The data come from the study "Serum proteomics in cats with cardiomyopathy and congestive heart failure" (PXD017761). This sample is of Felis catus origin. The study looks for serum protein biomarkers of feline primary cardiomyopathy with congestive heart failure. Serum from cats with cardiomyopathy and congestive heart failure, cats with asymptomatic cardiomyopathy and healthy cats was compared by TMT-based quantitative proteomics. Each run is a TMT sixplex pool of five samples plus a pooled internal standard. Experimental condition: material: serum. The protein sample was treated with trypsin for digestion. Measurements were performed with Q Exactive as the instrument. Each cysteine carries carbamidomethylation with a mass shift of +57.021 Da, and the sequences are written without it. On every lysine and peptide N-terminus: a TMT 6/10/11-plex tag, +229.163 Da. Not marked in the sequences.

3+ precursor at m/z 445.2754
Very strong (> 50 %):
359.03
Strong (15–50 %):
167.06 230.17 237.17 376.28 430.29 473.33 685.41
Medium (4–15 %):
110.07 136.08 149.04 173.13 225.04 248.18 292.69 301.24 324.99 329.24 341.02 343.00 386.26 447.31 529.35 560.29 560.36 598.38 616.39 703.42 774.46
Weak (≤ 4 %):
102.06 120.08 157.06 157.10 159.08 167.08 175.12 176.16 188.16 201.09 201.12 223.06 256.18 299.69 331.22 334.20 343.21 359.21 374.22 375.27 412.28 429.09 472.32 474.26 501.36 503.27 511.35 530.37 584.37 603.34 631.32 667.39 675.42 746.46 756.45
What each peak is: [(376.28, "y1 +K"), (473.33, "y2 +P"), (237.17, "y2(2+)"), (560.36, "y3 +S"), (329.24, "b1 +V"), (430.29, "b2 +T"), (529.35, "b3 +V"), (616.39, "b4 +S"), (703.42, "b5 +S"), (774.46, "b6 +A"), (412.28, "b2-H2O"), (598.38, "b4-H2O"), (685.41, "b5-H2O"), (756.45, "b6-H2O"), (301.24, "a1"), (501.36, "a3"), (675.42, "a5"), (746.46, "a6"), (159.08, "SA internal"), (173.13, "TV-CO internal"), (201.12, "TV internal"), (230.17, "intact tag")]
Shortlist:
- VTVSSASPK (confidence 99%)
Mods: only the fixed ones
Precursor error: +1.9 ppm
Cleavages seen: 8 of 8
Precursor neutral mass: 1332.804 Da
Cleavage: one end was not made by the enzyme
Order not shown by the fragments: none